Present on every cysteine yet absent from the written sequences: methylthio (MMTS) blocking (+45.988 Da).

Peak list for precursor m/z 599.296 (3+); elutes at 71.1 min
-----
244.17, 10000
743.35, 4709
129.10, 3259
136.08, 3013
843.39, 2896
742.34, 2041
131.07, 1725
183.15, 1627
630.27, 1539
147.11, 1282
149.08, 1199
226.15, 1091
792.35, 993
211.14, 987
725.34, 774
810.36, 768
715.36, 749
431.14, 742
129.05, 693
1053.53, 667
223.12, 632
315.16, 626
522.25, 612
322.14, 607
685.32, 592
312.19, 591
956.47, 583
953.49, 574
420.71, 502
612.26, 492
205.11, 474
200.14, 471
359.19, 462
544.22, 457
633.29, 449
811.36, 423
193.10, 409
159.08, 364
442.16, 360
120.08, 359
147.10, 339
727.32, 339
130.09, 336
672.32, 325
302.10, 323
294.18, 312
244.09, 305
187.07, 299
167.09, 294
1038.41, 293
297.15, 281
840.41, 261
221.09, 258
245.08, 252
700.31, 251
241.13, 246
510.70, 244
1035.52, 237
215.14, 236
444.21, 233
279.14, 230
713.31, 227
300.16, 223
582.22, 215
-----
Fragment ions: 147.11 [y1], 244.17 [y2], 359.19 [y3], 522.25 [y4], 685.32 [y5], 742.34 [y6], 843.39 [y7], 956.47 [y8], 1053.53 [y9], 200.14 [b2], 315.16 [b3], 444.21 [b4], 630.27 [b6], 743.35 [b7], 840.41 [b8], 420.71 [b8^2], 953.49 [b9], 129.10 [y1-H2O], 130.09 [y1-NH3], 226.15 [y2-H2O], 1035.52 [y9-H2O], 297.15 [b3-H2O], 149.08 [b3-H2O^2], 612.26 [b6-H2O], 725.34 [b7-H2O], 715.36 [a7], 159.08 [internal-TG], 183.15 [internal-LP-CO], 187.07 [internal-EG], 193.10 [internal-GY-CO], 211.14 [internal-LP], 215.14 [internal-LT], 221.09 [internal-GY], 245.08 [internal-DE], 294.18 [internal-PLT-H2O], 300.16 [internal-GEL], 302.10 [internal-DEG], 312.19 [internal-PLT], 322.14 [internal-TGY], 431.14 [internal-DEGE], 442.16 [internal-YYD], 136.08 [imm(Y)]
Candidate: AKDEGELPLTGYYDPK [0.99]
Molecular formula: C81H122N18O28 | Theoretical neutral mass: 1794.8676 Da | Explained intensity: 82% | Backbone bonds with an ion: 13 of 15 | From protein: 6-phosphogluconate dehydrogenase, decarboxylating (Mp_6g16320, A0AAF6BSN3) | Protein positions: 49-64

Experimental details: Biological source: Marchantia polymorpha. The peptides come from proteins digested with trypsin. How were the spectra acquired? On Orbitrap Exploris 480, using HCD.